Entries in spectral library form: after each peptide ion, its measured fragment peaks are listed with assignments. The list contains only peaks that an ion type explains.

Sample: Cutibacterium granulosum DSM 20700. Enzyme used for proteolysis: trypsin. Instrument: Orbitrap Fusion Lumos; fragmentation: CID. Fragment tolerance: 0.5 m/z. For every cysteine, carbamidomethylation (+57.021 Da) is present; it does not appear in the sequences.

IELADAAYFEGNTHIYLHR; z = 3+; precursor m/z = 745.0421
<peak mz="243.1" i="33"/> b(2)
<peak mz="356.2" i="16"/> b(3)
<peak mz="664.5" i="12"/> y(17) 3+
<peak mz="684.5" i="28"/> b(7) or y(5)-NH3
<peak mz="775.6" i="32"/> y(12) 2+
<peak mz="811.1" i="28"/> y(13) 2+
<peak mz="846.7" i="26"/> y(14) 2+
<peak mz="904.2" i="41"/> y(15) 2+
<peak mz="939.5" i="27"/> y(7) or y(16) 2+
<peak mz="996.3" i="100"/> y(17) 2+
<peak mz="1060.7" i="56"/> y(18) 2+
Estimated probability: 0.99